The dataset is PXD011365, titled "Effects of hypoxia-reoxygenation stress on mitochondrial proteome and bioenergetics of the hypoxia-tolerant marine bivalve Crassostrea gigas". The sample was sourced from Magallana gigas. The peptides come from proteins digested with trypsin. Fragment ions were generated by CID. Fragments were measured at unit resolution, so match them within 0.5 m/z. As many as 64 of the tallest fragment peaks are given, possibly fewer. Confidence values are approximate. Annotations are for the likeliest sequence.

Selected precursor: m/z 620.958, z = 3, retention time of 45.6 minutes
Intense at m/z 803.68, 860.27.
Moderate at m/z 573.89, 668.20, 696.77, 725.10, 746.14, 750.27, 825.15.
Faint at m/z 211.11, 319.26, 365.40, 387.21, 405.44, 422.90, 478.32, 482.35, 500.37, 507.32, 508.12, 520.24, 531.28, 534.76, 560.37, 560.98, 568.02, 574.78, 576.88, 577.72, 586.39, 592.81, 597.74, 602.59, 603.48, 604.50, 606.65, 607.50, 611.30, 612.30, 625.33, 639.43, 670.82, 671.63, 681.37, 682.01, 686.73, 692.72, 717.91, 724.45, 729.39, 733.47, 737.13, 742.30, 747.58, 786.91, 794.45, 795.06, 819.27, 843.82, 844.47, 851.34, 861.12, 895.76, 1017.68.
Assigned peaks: 422.90 y8^2, 560.37 y10^2, 573.89 y15^3, 681.37 y12^2, 729.39 y7, 742.30 b7, 746.14 y13^2, 803.68 y14^2, 844.47 y8, 860.27 y15^2
Peptide call: AAIDEIEFQN[Deamidated]GETHTGK (98%)
PTMs: deamidation on N10 | Molecular formula: C79H121N21O31 | Monoisotopic mass: 1859.8537 Da | Share of listed intensity explained: 55% | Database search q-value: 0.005 | Residues whose order the peaks leave open: I6-E7, F8-Q9, G11-K17